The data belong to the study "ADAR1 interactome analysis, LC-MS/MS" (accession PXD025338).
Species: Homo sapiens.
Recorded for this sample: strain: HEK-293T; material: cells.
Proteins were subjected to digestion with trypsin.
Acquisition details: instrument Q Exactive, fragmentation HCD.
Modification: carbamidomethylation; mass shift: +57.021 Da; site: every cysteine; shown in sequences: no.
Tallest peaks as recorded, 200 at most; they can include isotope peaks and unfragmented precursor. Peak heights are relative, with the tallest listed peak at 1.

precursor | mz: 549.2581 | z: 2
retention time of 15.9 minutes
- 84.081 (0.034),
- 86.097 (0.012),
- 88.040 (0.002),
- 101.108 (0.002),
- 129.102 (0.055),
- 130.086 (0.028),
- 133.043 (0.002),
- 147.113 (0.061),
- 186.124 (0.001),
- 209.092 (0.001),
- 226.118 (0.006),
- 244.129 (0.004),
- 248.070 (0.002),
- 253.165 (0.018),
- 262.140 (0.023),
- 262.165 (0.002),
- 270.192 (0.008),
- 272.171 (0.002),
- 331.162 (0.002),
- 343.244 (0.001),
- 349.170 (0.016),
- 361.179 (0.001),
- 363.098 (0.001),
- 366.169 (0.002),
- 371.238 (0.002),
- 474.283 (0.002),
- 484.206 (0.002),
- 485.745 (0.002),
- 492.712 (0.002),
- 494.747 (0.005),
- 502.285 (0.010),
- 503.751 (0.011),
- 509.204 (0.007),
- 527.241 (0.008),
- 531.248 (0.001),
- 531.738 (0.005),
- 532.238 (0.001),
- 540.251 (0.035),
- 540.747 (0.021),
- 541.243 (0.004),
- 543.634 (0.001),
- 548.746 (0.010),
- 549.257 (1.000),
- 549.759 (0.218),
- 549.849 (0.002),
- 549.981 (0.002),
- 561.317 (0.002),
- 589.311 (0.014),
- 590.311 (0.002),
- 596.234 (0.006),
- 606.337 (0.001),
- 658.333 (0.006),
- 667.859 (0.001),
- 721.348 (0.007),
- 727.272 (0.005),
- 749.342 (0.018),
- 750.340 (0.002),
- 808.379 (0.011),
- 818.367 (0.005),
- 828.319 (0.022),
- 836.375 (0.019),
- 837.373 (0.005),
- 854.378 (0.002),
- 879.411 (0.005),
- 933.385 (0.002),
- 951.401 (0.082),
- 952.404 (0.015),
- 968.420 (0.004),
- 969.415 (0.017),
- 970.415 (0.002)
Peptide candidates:
1. LRTMSCSDK | confident
Modifications: only the fixed ones
Formula: C42H76N14O16S2
Calculated monoisotopic mass: 1096.5005 Da
Bonds covered: 8 of 8
Protein: Double-stranded RNA-specific adenosine deaminase (ADAR, P55265)
Residues: 1031-1039
Protein's organism: Homo sapiens
Order not fixed by the main ion series: none
Peak assignments:
549.257,precursor++
549.759,precursor++ 13C
951.401,b8
147.113,y1
129.102,y1-H2O
540.251,precursor-H2O++
84.081,Imm-K-NH3
130.086,y1-NH3
262.140,y2
828.319,y7
540.747,precursor-NH3++
836.375,b7
253.165,b2-NH3
749.342,b6
349.170,y3
952.404,b8 13C
589.311,b5
86.097,Imm-L/I
808.379,a7
502.285,b4
270.192,b2
721.348,a6
509.204,y4
596.234,y5
818.367,b7-H2O
727.272,y6
837.373,b7 13C
244.129,y2-H2O
541.243,precursor-NH3++ 13C
484.206,y8-NH3++
492.712,y8++
133.043,Imm-C(cam)
933.385,b8-H2O
561.317,a5
750.340,b6 13C
101.108,Imm-K
88.040,Imm-D
474.283,a4
371.238,b3
366.169,b6-H2O++
590.311,b5 13C
331.162,y3-H2O
248.070,internal-SC
363.098,internal-CSD
343.244,a3